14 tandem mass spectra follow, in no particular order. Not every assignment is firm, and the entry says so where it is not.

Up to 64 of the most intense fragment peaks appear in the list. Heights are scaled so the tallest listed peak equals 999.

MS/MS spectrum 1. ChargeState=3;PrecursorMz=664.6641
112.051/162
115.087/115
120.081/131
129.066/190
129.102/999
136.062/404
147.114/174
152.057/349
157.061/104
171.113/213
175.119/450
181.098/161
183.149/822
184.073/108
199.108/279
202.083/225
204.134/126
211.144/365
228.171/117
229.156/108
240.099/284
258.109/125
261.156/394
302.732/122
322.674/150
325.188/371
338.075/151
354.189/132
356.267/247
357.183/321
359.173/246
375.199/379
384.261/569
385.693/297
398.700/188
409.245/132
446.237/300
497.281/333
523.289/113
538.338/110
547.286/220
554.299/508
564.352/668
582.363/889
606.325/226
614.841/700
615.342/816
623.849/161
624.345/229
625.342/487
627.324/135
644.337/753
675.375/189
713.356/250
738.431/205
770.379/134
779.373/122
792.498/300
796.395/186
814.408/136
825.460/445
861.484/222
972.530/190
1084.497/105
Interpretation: KVGVPTPINSSTS[Phospho]PTANGGK (confidence 90%)
PTMs: phosphorylation on S13
From protein: Protein phosphatase PP2A regulatory subunit B (rgb-1, V5IPN6)
Position in protein: 403-422
Species: Neurospora crassa
Labelled peaks:
| m/z | ion |
|---|---|
| 147.114 | y1 |
| 204.134 | y2 |
| 261.156 | y3 |
| 375.199 | y4 |
| 446.237 | y5 |
| 547.286 | y6 |
| 644.337 | y7 |
| 322.674 | y7++ |
| 228.171 | b2 |
| 384.261 | b4 |
| 582.363 | b6 |
| 792.498 | b8 |
| 129.102 | y1-H2O |
| 713.356 | y8-H3PO4 |
| 357.183 | y8-H3PO4++ |
| 814.408 | y9-H3PO4 |
| 211.144 | b2-NH3 |
| 564.352 | b6-H2O |
| 356.267 | a4 |
| 325.188 | int(PIN) |
| 409.245 | int(PTPI) |
| 523.289 | int(PTPIN) |

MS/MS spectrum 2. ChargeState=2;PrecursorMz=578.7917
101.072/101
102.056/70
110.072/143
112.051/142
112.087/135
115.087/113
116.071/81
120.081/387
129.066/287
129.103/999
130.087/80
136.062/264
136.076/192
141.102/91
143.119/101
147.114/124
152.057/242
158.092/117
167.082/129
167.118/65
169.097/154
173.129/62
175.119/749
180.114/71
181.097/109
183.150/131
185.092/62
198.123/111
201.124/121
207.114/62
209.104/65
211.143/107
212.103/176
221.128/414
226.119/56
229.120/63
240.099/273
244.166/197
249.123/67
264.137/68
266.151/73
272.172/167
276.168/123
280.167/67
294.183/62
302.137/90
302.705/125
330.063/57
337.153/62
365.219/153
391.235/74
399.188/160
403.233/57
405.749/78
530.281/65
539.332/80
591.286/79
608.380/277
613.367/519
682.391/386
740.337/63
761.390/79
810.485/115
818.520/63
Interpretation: TFKS[Phospho]PIIDR (confidence 99%)
PTMs: phosphorylation on S4
From protein: Hydrolase (NCU05387, Q1K8H5)
Position in protein: 387-395
Species: Neurospora crassa
Labelled peaks:
| m/z | ion |
|---|---|
| 175.119 | y1 |
| 403.233 | y3 |
| 613.367 | y5 |
| 249.123 | b2 |
| 158.092 | y1-NH3 |
| 682.391 | y6-H3PO4 |
| 810.485 | y7-H3PO4 |
| 405.749 | y7-H3PO4++ |
| 221.128 | a2 |
| 112.087 | immonium R-NH3 |
| 120.081 | immonium F |

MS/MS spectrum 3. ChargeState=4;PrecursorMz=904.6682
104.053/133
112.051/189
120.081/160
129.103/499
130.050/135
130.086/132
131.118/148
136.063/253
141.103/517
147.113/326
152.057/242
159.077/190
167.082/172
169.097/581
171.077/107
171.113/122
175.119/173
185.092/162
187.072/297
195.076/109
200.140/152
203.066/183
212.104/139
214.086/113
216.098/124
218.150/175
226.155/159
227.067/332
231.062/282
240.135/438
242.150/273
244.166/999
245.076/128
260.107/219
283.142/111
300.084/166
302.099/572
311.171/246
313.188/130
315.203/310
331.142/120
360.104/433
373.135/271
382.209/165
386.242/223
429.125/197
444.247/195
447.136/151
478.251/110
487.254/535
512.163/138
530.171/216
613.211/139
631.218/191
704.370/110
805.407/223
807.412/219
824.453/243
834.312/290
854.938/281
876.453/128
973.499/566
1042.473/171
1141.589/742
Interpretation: [Acetyl]-SDDSTTNAPAAAAAS[Phospho]PTPAAEKEVVPAPATTQAGEAK (confidence 55%); or [Acetyl]-SDDSTTNAPAAAAASPT[Phospho]PAAEKEVVPAPATTQAGEAK (confidence 35%)
Localization is not certain.
From protein: PWWP domain-containing protein (crf4-3, Q7SH45)
Position in protein: 2-38
Species: Neurospora crassa
Labelled peaks for the leading candidate:
| m/z | ion |
|---|---|
| 147.113 | y1 |
| 218.150 | y2 |
| 805.407 | y8 |
| 973.499 | y10 |
| 487.254 | y10++ |
| 1141.589 | y12 |
| 130.050 | b1 |
| 245.076 | b2 |
| 360.104 | b3 |
| 447.136 | b4 |
| 834.312 | b8 |
| 129.103 | y1-H2O |
| 130.086 | y1-NH3 |
| 200.140 | y2-H2O |
| 478.251 | y10-H2O++ |
| 854.938 | y17-NH3++ |
| 227.067 | b2-H2O |
| 429.125 | b4-H2O |
| 530.171 | b5-H2O |
| 631.218 | b6-H2O |
| 240.135 | int(APA) |
| 283.142 | int(NAP) |
| 311.171 | int(APAA) |
| 382.209 | int(PAAAA) |

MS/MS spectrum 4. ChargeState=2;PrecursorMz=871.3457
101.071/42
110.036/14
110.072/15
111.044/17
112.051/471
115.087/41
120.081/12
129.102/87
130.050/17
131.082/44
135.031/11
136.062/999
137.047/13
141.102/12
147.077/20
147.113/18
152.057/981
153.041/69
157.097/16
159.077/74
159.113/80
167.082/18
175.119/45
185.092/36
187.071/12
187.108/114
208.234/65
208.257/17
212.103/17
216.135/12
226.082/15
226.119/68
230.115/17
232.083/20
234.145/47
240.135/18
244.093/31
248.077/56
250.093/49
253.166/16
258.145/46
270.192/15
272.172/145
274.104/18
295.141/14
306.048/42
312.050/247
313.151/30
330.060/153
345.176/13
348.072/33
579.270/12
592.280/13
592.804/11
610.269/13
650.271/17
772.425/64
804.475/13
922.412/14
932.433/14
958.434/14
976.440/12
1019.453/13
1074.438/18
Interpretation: SVASPQS[Phospho]SASGYTS[Phospho]PR (confidence 30%); or SVASPQSS[Phospho]ASGYTS[Phospho]PR (confidence 25%); or SVASPQSSAS[Phospho]GYTS[Phospho]PR (confidence 10%)
Localization is not certain.
Labelled peaks for the leading candidate:
| m/z | ion |
|---|---|
| 175.119 | y1 |
| 272.172 | y2 |
| 187.108 | b2 |
| 258.145 | b3 |
| 345.176 | b4 |
| 650.271 | y12-H3PO4++ |
| 240.135 | b3-H2O |
| 159.113 | a2 |
| 101.071 | immonium Q |

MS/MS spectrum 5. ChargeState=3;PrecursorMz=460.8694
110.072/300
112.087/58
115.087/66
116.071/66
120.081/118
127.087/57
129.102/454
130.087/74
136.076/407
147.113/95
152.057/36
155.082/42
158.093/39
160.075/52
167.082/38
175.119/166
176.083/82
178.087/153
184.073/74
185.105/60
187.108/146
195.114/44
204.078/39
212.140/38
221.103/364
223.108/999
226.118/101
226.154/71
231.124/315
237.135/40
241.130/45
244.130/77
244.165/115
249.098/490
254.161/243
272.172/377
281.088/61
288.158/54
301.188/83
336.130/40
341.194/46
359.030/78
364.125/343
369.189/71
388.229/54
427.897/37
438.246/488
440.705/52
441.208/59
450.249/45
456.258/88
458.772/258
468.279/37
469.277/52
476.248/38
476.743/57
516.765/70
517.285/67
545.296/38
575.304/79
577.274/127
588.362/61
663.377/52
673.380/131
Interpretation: SYDVDKHPS[Phospho]PR (confidence 90%)
PTMs: phosphorylation on S9
From protein: Submerged protoperithecia-1 (sub-1, V5ILJ3)
Position in protein: 135-145
Species: Neurospora crassa
Labelled peaks:
| m/z | ion |
|---|---|
| 175.119 | y1 |
| 272.172 | y2 |
| 158.093 | y1-NH3 |
| 254.161 | y2-H2O |
| 341.194 | y3-H3PO4 |
| 438.246 | y4-H3PO4 |
| 575.304 | y5-H3PO4 |
| 288.158 | y5-H3PO4++ |
| 516.765 | y9-H3PO4++ |
| 223.108 | a2 |
| 110.072 | immonium H |
| 112.087 | immonium R-NH3 |
| 136.076 | immonium Y |

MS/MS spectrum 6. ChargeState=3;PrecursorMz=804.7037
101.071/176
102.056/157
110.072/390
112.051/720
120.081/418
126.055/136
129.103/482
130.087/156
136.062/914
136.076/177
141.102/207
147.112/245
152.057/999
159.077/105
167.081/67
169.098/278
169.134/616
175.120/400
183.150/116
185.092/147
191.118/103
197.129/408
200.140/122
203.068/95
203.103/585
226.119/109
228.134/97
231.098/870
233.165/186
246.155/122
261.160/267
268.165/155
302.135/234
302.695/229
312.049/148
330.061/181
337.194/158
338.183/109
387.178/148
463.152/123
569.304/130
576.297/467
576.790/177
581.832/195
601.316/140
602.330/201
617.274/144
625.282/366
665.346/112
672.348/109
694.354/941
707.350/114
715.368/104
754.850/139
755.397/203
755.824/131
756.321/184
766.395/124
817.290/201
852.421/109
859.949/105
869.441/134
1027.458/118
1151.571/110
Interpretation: TEAPVLSASQSKS[Phospho]S[Phospho]LTSGSSSIK (confidence 15%); or TEAPVLSASQS[Phospho]KSS[Phospho]LTSGSSSIK (confidence 10%); or TEAPVLS[Phospho]ASQSKSS[Phospho]LTSGSSSIK (confidence 5%); or TEAPVLSASQS[Phospho]KS[Phospho]SLTSGSSSIK (confidence 5%)
Localization is not certain.
Labelled peaks for the leading candidate:
| m/z | ion |
|---|---|
| 147.112 | y1 |
| 665.346 | y7 |
| 766.395 | y8 |
| 231.098 | b2 |
| 302.135 | b3 |
| 129.103 | y1-H2O |
| 130.087 | y1-NH3 |
| 203.103 | a2 |
| 101.071 | immonium Q |
| 102.056 | immonium E |

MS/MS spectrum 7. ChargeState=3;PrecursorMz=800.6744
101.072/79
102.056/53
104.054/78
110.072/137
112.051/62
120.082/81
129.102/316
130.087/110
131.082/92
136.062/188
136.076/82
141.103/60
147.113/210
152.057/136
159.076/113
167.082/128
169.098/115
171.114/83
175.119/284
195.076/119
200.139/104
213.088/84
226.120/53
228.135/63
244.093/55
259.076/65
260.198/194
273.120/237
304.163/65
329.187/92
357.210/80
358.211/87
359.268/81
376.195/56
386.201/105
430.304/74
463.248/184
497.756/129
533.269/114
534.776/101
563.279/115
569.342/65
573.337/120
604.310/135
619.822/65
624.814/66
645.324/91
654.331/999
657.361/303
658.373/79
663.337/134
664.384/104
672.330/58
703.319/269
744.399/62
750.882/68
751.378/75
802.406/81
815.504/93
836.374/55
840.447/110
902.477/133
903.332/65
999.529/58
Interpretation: KADDDDNEMSIS[Phospho]PTGSPAINSR (confidence 85%); or KADDDDNEMS[Phospho]ISPTGSPAINSR (confidence 5%)
Localization is not certain.
PTMs: phosphorylation on S12
From protein: Tethering factor for nuclear proteasome sts1 (sts1, Q9C224)
Position in protein: 38-59
Species: Neurospora crassa
Labelled peaks for the leading candidate:
| m/z | ion |
|---|---|
| 175.119 | y1 |
| 376.195 | y3 |
| 657.361 | y6 |
| 329.187 | y6++ |
| 744.399 | y7 |
| 902.477 | y9 |
| 999.529 | y10 |
| 200.139 | b2 |
| 903.332 | b8 |
| 534.776 | y11-H3PO4++ |
| 102.056 | immonium E |
| 104.054 | immonium M |

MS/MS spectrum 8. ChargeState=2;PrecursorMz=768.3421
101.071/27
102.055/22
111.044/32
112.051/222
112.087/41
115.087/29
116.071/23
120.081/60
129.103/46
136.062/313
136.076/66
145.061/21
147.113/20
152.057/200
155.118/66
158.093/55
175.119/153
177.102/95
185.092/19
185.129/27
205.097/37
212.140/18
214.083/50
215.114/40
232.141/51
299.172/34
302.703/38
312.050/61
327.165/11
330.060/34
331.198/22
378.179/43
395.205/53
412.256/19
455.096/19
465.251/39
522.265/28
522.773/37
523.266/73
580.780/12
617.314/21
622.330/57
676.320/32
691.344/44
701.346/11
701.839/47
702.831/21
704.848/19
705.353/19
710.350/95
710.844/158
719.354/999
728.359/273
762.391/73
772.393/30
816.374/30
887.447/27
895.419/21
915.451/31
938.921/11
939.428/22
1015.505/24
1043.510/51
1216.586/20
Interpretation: GFSNNRAS[Phospho]VQYGR (confidence 99%)
PTMs: phosphorylation on S8
From protein: DUF500 and SH3 domain-containing protein (NCU03888, Q7RZD9)
Position in protein: 296-308
Species: Neurospora crassa
Labelled peaks:
| m/z | ion |
|---|---|
| 175.119 | y1 |
| 232.141 | y2 |
| 395.205 | y3 |
| 523.266 | y4 |
| 622.330 | y5 |
| 205.097 | b2 |
| 676.320 | b6 |
| 158.093 | y1-NH3 |
| 215.114 | y2-NH3 |
| 378.179 | y3-NH3 |
| 691.344 | y6-H3PO4 |
| 762.391 | y7-H3PO4 |
| 617.314 | y11-H3PO4++ |
| 816.374 | b8-H3PO4 |
| 915.451 | b9-H3PO4 |
| 1043.510 | b10-H3PO4 |
| 177.102 | a2 |
| 719.354 | prec-H3PO4++ |
| 101.071 | immonium Q |
| 112.087 | immonium R-NH3 |
| 120.081 | immonium F |
| 136.076 | immonium Y |

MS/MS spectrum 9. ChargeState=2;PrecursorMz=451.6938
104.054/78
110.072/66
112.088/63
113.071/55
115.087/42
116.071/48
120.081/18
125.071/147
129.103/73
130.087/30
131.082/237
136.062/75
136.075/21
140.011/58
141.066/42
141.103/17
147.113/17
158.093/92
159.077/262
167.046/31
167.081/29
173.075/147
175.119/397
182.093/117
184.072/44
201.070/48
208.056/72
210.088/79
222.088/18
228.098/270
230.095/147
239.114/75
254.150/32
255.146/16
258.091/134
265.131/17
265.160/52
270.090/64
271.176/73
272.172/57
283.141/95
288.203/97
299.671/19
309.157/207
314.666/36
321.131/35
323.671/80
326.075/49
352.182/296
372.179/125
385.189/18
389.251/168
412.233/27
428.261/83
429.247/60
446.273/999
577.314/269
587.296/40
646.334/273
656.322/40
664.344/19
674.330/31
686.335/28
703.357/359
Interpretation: TGS[Phospho]MGTLR (confidence 99%)
PTMs: phosphorylation on S3
From protein: Multidrug resistance-associated protein 1 (NCU09012, Q7S0S1)
Position in protein: 933-940
Species: Neurospora crassa
Labelled peaks:
| m/z | ion |
|---|---|
| 175.119 | y1 |
| 288.203 | y2 |
| 389.251 | y3 |
| 446.273 | y4 |
| 577.314 | y5 |
| 159.077 | b2 |
| 326.075 | b3 |
| 158.093 | y1-NH3 |
| 271.176 | y2-NH3 |
| 428.261 | y4-H2O |
| 429.247 | y4-NH3 |
| 646.334 | y6-H3PO4 |
| 323.671 | y6-H3PO4++ |
| 703.357 | y7-H3PO4 |
| 352.182 | y7-H3PO4++ |
| 141.066 | b2-H2O |
| 228.098 | b3-H3PO4 |
| 131.082 | a2 |
| 104.054 | immonium M |
| 112.088 | immonium R-NH3 |

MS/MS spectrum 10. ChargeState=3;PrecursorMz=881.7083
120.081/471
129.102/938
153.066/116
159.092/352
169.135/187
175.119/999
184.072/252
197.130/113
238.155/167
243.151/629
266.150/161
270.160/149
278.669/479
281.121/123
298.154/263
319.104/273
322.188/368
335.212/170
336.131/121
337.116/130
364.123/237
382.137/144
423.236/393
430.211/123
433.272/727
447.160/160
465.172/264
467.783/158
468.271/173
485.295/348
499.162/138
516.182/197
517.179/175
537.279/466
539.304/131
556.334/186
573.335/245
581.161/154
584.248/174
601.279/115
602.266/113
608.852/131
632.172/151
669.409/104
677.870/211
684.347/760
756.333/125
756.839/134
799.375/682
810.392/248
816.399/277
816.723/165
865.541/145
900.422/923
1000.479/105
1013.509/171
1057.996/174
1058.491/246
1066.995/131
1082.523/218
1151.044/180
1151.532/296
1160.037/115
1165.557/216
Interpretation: KWDEEEEESS[Phospho]APNS[Phospho]PVLAPGRR (confidence 60%); or KWDEEEEES[Phospho]SAPNS[Phospho]PVLAPGRR (confidence 30%)
Localization is not certain.
From protein: Eukaryotic translation initiation factor 3 subunit J (hcr-1, Q7S931)
Position in protein: 5-26
Species: Neurospora crassa
Labelled peaks for the leading candidate:
| m/z | ion |
|---|---|
| 175.119 | y1 |
| 485.295 | y4 |
| 243.151 | y4++ |
| 556.334 | y5 |
| 278.669 | y5++ |
| 669.409 | y6 |
| 335.212 | y6++ |
| 865.541 | y8 |
| 433.272 | y8++ |
| 430.211 | b3 |
| 468.271 | y4-NH3 |
| 539.304 | y5-NH3 |
| 270.160 | y5-NH3++ |
| 467.783 | y9-H3PO4++ |
| 573.335 | y11-H3PO4++ |
| 608.852 | y12-H3PO4++ |
| 298.154 | b2-NH3 |
| 517.179 | int(EEEE) |
| 159.092 | immonium W |

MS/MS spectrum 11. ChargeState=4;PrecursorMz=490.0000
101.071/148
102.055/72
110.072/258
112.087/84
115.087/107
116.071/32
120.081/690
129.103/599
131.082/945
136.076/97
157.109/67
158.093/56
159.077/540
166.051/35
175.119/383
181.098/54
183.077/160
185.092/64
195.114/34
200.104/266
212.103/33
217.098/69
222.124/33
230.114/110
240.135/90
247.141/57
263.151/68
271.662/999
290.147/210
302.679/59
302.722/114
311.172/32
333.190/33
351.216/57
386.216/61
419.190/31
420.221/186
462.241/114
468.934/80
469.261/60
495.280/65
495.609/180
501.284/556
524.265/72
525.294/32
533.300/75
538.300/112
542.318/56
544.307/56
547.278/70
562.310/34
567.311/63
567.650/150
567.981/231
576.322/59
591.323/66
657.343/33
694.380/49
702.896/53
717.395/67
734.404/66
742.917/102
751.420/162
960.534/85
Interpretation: SAAQPPRPSS[Phospho]KLDNRPR (confidence 50%); or SAAQPPRPS[Phospho]SKLDNRPR (confidence 50%)
Localization is not certain.
From protein: Karyogamy protein (NCU08600, Q7SDG2)
Position in protein: 959-975
Species: Neurospora crassa
Labelled peaks for the leading candidate:
| m/z | ion |
|---|---|
| 175.119 | y1 |
| 542.318 | y4 |
| 271.662 | y4++ |
| 657.343 | y5 |
| 159.077 | b2 |
| 230.114 | b3 |
| 157.109 | y1-H2O |
| 158.093 | y1-NH3 |
| 525.294 | y4-NH3 |
| 263.151 | y4-NH3++ |
| 524.265 | y8-H2O++ |
| 576.322 | y10-H3PO4++ |
| 702.896 | y12-H3PO4++ |
| 751.420 | y13-H3PO4++ |
| 212.103 | b3-H2O |
| 131.082 | a2 |
| 351.216 | int(PPR) |
| 101.071 | immonium Q |
| 112.087 | immonium R-NH3 |

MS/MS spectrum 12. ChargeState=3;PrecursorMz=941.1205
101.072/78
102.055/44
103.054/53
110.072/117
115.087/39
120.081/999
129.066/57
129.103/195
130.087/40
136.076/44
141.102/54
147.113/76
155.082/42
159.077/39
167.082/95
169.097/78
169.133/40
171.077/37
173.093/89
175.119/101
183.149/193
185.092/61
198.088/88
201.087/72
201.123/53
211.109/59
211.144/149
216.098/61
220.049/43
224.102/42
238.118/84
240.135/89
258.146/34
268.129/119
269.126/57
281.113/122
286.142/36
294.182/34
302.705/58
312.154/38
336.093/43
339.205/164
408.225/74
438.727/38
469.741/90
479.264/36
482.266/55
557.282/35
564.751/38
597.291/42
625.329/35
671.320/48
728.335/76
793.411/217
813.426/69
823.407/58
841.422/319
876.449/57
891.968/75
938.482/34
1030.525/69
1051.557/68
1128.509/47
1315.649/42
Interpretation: LGHSEFGLPIQSAAPSTPGT[Phospho]PVDSTFK (confidence 98%)
PTMs: phosphorylation on T20
From protein: Acetyl-CoA carboxylase (NCU08535, Q7SBL5)
Position in protein: 1134-1160
Species: Neurospora crassa
Labelled peaks:
| m/z | ion |
|---|---|
| 147.113 | y1 |
| 294.182 | y2 |
| 482.266 | y4 |
| 597.291 | y5 |
| 793.411 | y7 |
| 1128.509 | y10 |
| 564.751 | y10++ |
| 671.320 | b6 |
| 728.335 | b7 |
| 841.422 | b8 |
| 938.482 | b9 |
| 469.741 | b9++ |
| 1051.557 | b10 |
| 129.103 | y1-H2O |
| 130.087 | y1-NH3 |
| 876.449 | y8-H3PO4 |
| 438.727 | y8-H3PO4++ |
| 1030.525 | y10-H3PO4 |
| 1315.649 | y13-H3PO4 |
| 823.407 | b8-H2O |
| 813.426 | a8 |
| 141.102 | int(AP-CO) |
| 155.082 | int(PG) |
| 159.077 | int(SA) |
| 167.082 | int(PS-H2O) |
| 169.097 | int(AP) |
| 183.149 | int(LP-CO) |
| 185.092 | int(PS) |
| 198.088 | int(QS-H2O) |
| 211.144 | int(LP) |
| 216.098 | int(QS) |
| 240.135 | int(AAP) |
| 268.129 | int(PST-H2O) |
| 286.142 | int(PST) |
| 312.154 | int(PVD) |
| 339.205 | int(PIQ) |
| 101.072 | immonium Q |
| 102.055 | immonium E |
| 110.072 | immonium H |
| 120.081 | immonium F |

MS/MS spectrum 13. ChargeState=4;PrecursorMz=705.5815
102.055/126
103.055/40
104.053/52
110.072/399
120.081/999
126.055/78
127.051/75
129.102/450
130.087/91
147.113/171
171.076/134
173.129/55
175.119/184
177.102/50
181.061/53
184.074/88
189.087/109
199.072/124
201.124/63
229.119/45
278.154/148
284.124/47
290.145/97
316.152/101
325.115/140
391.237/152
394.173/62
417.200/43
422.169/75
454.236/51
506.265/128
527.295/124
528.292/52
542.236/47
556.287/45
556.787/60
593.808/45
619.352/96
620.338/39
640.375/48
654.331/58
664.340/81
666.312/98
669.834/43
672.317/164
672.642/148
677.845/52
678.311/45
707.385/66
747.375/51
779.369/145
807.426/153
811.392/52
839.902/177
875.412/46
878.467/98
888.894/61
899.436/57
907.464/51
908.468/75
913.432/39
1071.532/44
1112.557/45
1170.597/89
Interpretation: ESGS[Phospho]PAPREPVVHEGQGFATSIDLMK (confidence 65%); or ES[Phospho]GSPAPREPVVHEGQGFATSIDLMK (confidence 20%)
Localization is not certain.
From protein: Peptidase S59 domain-containing protein (NCU04784, Q7S6Q1)
Position in protein: 1235-1260
Species: Neurospora crassa
Labelled peaks for the leading candidate:
| m/z | ion |
|---|---|
| 147.113 | y1 |
| 278.154 | y2 |
| 391.237 | y3 |
| 506.265 | y4 |
| 619.352 | y5 |
| 807.426 | y7 |
| 878.467 | y8 |
| 129.102 | y1-H2O |
| 130.087 | y1-NH3 |
| 199.072 | b2-H2O |
| 888.894 | b17-H2O++ |
| 102.055 | a1 |
| 189.087 | a2 |
| 173.129 | int(SI-CO) |
| 201.124 | int(SI) |
| 229.119 | int(ID) |
| 316.152 | int(SID) |
| 417.200 | int(TSID) |
| 104.053 | immonium M |
| 110.072 | immonium H |
| 120.081 | immonium F |

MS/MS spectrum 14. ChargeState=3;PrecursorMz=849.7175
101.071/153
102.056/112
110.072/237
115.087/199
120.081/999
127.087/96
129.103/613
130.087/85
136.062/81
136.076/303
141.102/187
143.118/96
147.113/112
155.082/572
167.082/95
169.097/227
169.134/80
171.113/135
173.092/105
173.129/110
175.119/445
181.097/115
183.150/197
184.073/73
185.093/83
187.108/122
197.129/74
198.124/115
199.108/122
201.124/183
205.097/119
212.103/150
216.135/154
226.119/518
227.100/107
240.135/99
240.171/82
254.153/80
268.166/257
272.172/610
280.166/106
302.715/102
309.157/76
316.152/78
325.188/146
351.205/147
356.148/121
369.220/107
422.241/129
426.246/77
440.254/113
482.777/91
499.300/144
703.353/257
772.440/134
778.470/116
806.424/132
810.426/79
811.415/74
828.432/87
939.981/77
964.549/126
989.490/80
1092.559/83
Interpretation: SKTPTLDNNLFGDDDIYNAT[Phospho]PR (confidence 85%)
PTMs: phosphorylation on T20
From protein: Chromosome segregation in meiosis protein 3 (csm-3, Q7SHE8)
Position in protein: 190-211
Species: Neurospora crassa
Labelled peaks:
| m/z | ion |
|---|---|
| 175.119 | y1 |
| 272.172 | y2 |
| 227.100 | y3++ |
| 216.135 | b2 |
| 426.246 | y4-H3PO4 |
| 703.353 | y6-H3PO4 |
| 198.124 | b2-H2O |
| 199.108 | b2-NH3 |
| 120.081 | immonium F |
| 136.076 | immonium Y |

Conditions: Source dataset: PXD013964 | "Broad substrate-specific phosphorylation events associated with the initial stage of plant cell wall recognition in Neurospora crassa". The sample was taken from Neurospora crassa. Digested with trypsin. Spectra were acquired on Q Exactive.